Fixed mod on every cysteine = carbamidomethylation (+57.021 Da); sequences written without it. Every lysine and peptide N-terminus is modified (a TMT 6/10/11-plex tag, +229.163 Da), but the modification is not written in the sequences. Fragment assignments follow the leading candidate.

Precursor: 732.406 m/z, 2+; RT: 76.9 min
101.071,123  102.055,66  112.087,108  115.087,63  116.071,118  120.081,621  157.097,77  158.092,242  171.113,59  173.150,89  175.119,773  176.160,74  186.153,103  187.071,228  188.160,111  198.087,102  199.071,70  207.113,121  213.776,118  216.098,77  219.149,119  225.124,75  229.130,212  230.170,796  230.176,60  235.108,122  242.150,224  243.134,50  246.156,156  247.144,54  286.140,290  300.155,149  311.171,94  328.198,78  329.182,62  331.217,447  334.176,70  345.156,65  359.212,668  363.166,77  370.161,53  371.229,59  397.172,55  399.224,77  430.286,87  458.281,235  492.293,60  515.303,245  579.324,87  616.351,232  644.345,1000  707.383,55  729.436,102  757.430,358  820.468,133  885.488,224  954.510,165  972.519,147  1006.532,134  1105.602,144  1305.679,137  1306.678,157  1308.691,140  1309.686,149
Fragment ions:
b4	644.35
whole tag	230.17
y1	175.12
b1	359.21
imm. F	120.08
a1	331.22
b5	757.43
internal-VGE	286.14
b3	515.30
y1-NH3	158.09
b2	458.28
a4	616.35
internal-GE	187.07
internal-LQ	242.15
b6	885.49
y2-NH3	229.13
b7-H2O	954.51
y2	246.16
internal-GEL	300.16
b7	972.52
y10	1105.60
y9	1006.53
y7	820.47
imm. Q	101.07
internal-SF	235.11
internal-SF-CO	207.11
internal-FV-CO	219.15
imm. R-NH3	112.09
internal-QS-H2O	198.09
a5	729.44
internal-LQS-H2O	311.17
y5	579.32
a2	430.29
y3-NH3	328.20
internal-VG	157.10
internal-QS	216.10
internal-VGEL	399.22
internal-QSF	363.17
internal-EL-H2O	225.12
internal-SFV	334.18
imm. E	102.06
internal-QSF-H2O	345.16
internal-LQS	329.18
y4	492.29
internal-VA	171.11
y6	707.38
internal-FV	247.14
internal-EL	243.13
Assignment: EVGELQSFVAR
Confidence in the match: almost certain, 99%
Modifications: only the fixed ones
Molecular formula: C62[13C]4H107N16[15N]O20
Calculated mass: 1462.7983 Da
Matched intensity: 86%
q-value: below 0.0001
Protein: Replication protein A 70 kDa DNA-binding subunit (RPA1, Q24492)
Location: 309-319
Organism: Drosophila melanogaster
Stretches of unproven order: F8-V9

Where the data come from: Sampled organism(s): Drosophila melanogaster. Conditions of this sample: material: whole embryos; time: 3-5 h after egg laying (post-MZT); extract: iPOND streptavidin pull-down of EdU-labelled nascent chromatin; multiplexed conditions: EdU pulse and thymidine chase replicates. The proteins were cleaved with trypsin. Fragmentation: HCD.